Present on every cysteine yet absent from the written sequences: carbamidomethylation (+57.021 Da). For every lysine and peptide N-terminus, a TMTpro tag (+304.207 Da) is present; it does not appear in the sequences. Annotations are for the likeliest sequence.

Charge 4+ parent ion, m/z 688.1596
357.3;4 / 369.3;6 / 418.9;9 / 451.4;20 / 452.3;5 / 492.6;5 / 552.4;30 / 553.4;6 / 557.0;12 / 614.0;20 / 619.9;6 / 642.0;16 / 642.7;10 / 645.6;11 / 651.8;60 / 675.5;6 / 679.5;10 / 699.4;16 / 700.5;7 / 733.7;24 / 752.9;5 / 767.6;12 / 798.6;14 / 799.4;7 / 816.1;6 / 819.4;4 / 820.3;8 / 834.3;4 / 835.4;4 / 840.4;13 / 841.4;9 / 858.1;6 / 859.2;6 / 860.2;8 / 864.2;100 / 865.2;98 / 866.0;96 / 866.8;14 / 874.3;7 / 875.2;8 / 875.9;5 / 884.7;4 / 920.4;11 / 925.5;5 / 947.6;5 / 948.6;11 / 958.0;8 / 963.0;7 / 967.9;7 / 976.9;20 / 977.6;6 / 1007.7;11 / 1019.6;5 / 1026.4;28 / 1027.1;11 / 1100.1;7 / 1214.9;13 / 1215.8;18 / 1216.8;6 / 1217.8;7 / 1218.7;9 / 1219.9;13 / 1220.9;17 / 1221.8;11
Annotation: 451.4 y1, 552.4 y2, 699.4 y3, 798.6 y4, 369.3 b1^2, 418.9 b2^2, 492.6 b3^2, 642.7 b6^2, 920.4 b11^2, 614.0 b11^3, 976.9 b12^2, 651.8 b12^3, 1026.4 b13^2, 948.6 y14-H2O^2, 557.0 b4^2 or y7^2, 733.7 b14^3 or y10^2, 452.3 y1 iso1, 553.4 y2 iso1, 700.5 y3 iso1, 799.4 y4 iso1
Likeliest peptide: KVFEGNRPTNSIVFTK (high)
Theoretical neutral mass: 2748.6108 Da; Explained intensity: 34%; Bond coverage: 9 of 15; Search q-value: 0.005; Species: Homo sapiens

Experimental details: organism=Homo sapiens. Proteome integral solubility alteration (PISA) thermal stability assays were used to find proteins whose thermostability changes with calcium, across human cell lysate, yeast lysate and mouse mitochondria. In these runs, HEK293T lysates treated with EGTA, calcium, magnesium or calcium plus magnesium were heated over a 42-62 °C gradient, and the soluble fractions were TMTpro-multiplexed and fractionated. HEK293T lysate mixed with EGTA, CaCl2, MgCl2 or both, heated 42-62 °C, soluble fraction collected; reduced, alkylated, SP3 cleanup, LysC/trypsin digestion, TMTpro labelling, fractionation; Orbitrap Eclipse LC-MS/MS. The sample: strain: HEK293T; material: cell lysate, soluble fraction after heating; treatment: thermal gradient 42-62 °C (PISA); fraction: 3. Protein digestion was performed with trypsin. Acquisition: CID on Orbitrap Eclipse. Expect fragment mass errors of up to 0.5 m/z.